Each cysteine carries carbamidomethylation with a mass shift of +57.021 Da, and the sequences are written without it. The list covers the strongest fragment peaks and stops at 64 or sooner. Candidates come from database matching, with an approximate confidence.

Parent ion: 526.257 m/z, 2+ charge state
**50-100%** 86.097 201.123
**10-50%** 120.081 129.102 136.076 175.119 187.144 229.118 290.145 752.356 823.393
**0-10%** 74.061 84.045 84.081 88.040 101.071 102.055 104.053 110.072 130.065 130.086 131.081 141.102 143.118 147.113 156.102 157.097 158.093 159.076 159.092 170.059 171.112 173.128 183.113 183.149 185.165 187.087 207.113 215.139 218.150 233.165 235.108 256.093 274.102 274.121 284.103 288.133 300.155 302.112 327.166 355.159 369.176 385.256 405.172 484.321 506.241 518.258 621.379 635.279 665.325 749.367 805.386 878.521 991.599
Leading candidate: DIASFLDDR - secure, 99%
Modifications: none
Calculated mass: 1050.4982 Da
Bonds covered: 7 of 8
Taxon: Glycine max
Observed mass: 1050.499 Da
Order not fixed by the main ion series: D1-I2
Explained peaks: 86.097 = imm. L/I; 88.040 = a1; 120.081 = imm. F; 131.081 = internal-AS-CO; 158.093 = y1-NH3; 159.076 = internal-AS; 175.119 = y1; 201.123 = a2; 207.113 = internal-SF-CO; 229.118 = b2; 235.108 = internal-SF; 290.145 = y2; 300.155 = b3; 369.176 = b4-H2O; 405.172 = y3; 518.258 = y4; 665.325 = y5; 752.356 = y6; 805.386 = y7-H2O; 823.393 = y7

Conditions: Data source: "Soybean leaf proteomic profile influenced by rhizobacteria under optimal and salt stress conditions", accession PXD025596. In terms of species, the sample is from Glycine max. Protease used: trypsin. Acquisition was done on Q Exactive HF.